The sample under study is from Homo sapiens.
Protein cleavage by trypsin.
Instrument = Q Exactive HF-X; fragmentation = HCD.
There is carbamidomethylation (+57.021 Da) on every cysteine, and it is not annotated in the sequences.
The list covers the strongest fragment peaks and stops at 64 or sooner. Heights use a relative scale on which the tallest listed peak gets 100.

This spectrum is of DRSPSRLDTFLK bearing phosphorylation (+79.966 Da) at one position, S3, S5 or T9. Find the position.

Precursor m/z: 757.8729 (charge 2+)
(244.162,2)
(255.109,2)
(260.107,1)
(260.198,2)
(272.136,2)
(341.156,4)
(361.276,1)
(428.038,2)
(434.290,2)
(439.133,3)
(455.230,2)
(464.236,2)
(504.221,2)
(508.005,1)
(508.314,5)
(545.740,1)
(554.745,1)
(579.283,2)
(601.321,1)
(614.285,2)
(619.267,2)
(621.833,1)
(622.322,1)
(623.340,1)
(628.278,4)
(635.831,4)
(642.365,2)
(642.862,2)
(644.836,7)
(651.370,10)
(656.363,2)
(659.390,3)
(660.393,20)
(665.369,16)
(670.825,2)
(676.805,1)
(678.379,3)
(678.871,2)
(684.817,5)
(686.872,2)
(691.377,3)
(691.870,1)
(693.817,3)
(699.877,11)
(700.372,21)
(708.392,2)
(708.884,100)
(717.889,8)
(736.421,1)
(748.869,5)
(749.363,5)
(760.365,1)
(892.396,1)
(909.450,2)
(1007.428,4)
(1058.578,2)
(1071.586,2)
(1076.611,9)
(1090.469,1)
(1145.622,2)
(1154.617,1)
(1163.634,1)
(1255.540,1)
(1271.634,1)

DRS[Phospho]PSRLDTFLK, modified at S3. The ion evidence from b3 at 439.133 and y9 at 1076.611 matches a modified S3 and not a modification on S5. y4 at 508.314, b8 at 1007.428 and y9 at 1076.611: consistent with S3, not with T9.

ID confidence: near certain
Peak annotations: 255.109 -> b2-NH3; 260.198 -> y2; 272.136 -> b2; 341.156 -> b3-H3PO4; 439.133 -> b3; 455.230 -> b8-H3PO4++; 504.221 -> b8++; 508.314 -> y4; 545.740 -> b9-H2O++; 554.745 -> b9++; 579.283 -> b10-H3PO4++; 619.267 -> b10-H2O++; 623.340 -> y5; 628.278 -> b10++; 635.831 -> b11-H3PO4++; 651.370 -> y11-H3PO4++; 684.817 -> b11++; 700.372 -> y11++; 708.884 -> precursor-H3PO4++; 736.421 -> y6; 748.869 -> precursor-H2O++; 749.363 -> precursor-NH3++; 892.396 -> b7; 909.450 -> b8-H3PO4; 1007.428 -> b8; 1076.611 -> y9; 1090.469 -> b9-H2O; 1145.622 -> y10-H3PO4; 1255.540 -> b10